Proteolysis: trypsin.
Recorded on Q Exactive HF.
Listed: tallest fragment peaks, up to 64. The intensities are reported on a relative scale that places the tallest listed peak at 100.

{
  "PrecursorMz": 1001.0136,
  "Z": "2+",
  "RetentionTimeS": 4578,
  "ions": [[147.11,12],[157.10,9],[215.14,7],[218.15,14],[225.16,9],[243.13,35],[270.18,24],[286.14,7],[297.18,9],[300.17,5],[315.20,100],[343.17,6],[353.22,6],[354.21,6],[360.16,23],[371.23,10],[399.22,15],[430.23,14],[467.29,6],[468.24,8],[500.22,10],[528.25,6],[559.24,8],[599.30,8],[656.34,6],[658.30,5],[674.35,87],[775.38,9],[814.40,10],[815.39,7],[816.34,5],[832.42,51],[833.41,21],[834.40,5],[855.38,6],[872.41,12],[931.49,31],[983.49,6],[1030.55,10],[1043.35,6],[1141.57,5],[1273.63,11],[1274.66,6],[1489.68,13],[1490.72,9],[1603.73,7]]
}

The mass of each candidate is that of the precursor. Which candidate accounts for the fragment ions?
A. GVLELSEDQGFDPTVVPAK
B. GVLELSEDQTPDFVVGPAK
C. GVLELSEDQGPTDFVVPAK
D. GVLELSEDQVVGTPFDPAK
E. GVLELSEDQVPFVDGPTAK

Choice D (GVLELSEDQVVGTPFDPAK).

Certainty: 99%
Peak identities: y1+ (147.11), y2+ (218.15), y3+ (315.20), y4+ (430.23), y6+ (674.35), y8+ (832.42), y9+ (931.49), y10+ (1030.55), y12+ (1273.63), b2+ (157.10), b3+ (270.18), b4+ (399.22), y6-H2O+ (656.34), y8-H2O+ (814.40), y8-NH3+ (815.39), y11-NH3+ (1141.57), a4+ (371.23), int(LE-CO) (215.14), int(LE) (243.13)